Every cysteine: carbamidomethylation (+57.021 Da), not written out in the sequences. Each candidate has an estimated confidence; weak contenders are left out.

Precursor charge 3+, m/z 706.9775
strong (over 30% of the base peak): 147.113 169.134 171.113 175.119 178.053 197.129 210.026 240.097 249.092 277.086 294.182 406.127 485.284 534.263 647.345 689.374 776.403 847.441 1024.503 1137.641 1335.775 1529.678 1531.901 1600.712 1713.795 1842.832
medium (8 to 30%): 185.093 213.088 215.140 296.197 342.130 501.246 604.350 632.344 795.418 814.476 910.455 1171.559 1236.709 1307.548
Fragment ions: 147.113 = y_1+ +K; 294.182 = y_2+ +F; 1529.678 = y_12+; 1600.712 = y_13+ +A; 1713.795 = y_14+ +L; 1842.832 = y_15+ +E; 277.086 = b_2+ +M[+15.9949]E; 406.127 = b_3+ +E; 213.088 = b_2-CH4SO+; 342.130 = b_3-CH4SO+; 249.092 = a_2+
Top hit: M[+15.9949]EELADDDEERFSELFK, medium, 75%

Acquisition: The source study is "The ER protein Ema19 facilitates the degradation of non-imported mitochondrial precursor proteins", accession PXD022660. Species in the dataset: Chlamydomonas reinhardtii and Saccharomyces cerevisiae. The study asks how the ER membrane protein Ema19 affects the fate of mitochondrial precursor proteins that fail to be imported in yeast. Protein digestion was performed with trypsin. Source instrument: Q Exactive HF. These are deconvoluted peaks, so an ion of higher charge, the precursor included, can appear at its 1+ m/z.